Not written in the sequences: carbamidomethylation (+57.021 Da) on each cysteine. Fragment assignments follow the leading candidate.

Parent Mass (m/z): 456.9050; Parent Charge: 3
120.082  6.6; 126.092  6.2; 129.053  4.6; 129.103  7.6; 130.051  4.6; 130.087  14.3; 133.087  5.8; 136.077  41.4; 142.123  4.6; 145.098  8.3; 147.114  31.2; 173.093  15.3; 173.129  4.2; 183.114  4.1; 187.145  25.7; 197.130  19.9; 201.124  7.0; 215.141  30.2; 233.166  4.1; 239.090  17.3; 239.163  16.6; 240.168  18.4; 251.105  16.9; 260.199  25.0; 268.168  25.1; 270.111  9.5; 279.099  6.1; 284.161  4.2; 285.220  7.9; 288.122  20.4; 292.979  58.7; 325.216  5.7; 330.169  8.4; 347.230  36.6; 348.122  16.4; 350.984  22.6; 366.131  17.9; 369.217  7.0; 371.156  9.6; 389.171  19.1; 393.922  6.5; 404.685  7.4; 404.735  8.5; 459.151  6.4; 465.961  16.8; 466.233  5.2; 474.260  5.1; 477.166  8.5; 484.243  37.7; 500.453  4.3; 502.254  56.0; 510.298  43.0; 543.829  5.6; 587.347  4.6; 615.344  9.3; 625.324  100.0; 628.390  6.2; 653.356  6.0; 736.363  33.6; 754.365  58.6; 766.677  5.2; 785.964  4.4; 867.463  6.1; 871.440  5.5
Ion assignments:
  147.114 y1 +K
  260.199 y2 +I
  347.230 y3 +S
  510.298 y4 +Y
  625.324 y5 +D
  754.365 y6 +E
  867.463 y7 +L
  215.141 b2 +IT
  502.254 b5 +ATD
  615.344 b6 +L
  129.103 y1-H2O
  130.087 y1-NH3
  736.363 y6-H2O
  197.130 b2-H2O
  268.168 b3-H2O
  369.217 b4-H2O
  484.243 b5-H2O
  187.145 a2
  474.260 a5
  587.347 a6
  145.098 TA-CO internal
  173.093 TA internal
  173.129 SI-CO internal
  183.114 SI-H2O internal
  201.124 SI internal
  251.105 YS internal
  270.111 ATD-H2O internal
  279.099 DY internal
  288.122 ATD internal
  330.169 TDL internal
  348.122 DYS-H2O internal
  366.131 DYS internal
  389.171 TATD internal
  136.077 immonium Y
Peptide call: ITATDLEDYSIK
Match confidence: almost certain
Modified residues: none | Calculated mass: 1367.6820 Da | Backbone bonds with an ion: 8 of 11 | From protein: Ran-binding protein 3-like (RANBP3L, Q86VV4) | Protein positions: 373-384 | Protein's organism: Homo sapiens | Neutral mass: 1367.693 Da

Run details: Sample organism: Homo sapiens. Digestion protease: trypsin. Acquired with HCD fragmentation.